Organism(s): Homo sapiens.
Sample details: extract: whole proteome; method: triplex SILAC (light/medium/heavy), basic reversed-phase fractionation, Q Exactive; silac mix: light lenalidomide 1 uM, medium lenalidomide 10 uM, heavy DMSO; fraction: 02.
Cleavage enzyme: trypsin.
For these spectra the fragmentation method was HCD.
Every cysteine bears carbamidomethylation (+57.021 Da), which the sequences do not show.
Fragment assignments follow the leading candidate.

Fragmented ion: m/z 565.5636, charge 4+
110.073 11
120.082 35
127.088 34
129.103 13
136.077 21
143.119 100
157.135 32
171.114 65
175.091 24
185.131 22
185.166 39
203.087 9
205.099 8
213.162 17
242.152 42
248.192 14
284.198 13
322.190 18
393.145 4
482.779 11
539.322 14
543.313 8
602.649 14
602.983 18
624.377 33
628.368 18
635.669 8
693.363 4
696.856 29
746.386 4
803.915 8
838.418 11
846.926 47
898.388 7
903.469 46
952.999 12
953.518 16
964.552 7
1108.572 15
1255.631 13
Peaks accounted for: 322.190 (y2) | 693.363 (y5) | 1108.572 (y9) | 1255.631 (y10) | 696.856 (y11++) | 746.386 (y12++) | 846.926 (y14++) | 903.469 (y15++) | 602.649 (y15+++) | 952.999 (y16++) | 635.669 (y16+++) | 171.114 (b2) | 242.152 (b3) | 838.418 (y14-NH3++) | 143.119 (a2) | 157.135 (internal-LA-CO) | 185.131 (internal-LA) | 185.166 (internal-LV-CO) | 213.162 (internal-LV) | 284.198 (internal-ALV) | 110.073 (imm. H) | 120.082 (imm. F) | 602.983 (y15+++ isotope)
Peptide: GLALVLSNVHFTGEKELEFR - 99%
Elemental formula: C103H163N27O30; Calculated mass: 2258.2059 Da; Error: +8.6 ppm; Intensity explained: 71%; Protein match: Caspase-2 (CASP2, P42575); Location: 200-219; Taxon: Homo sapiens; Neutral mass: 2258.225 Da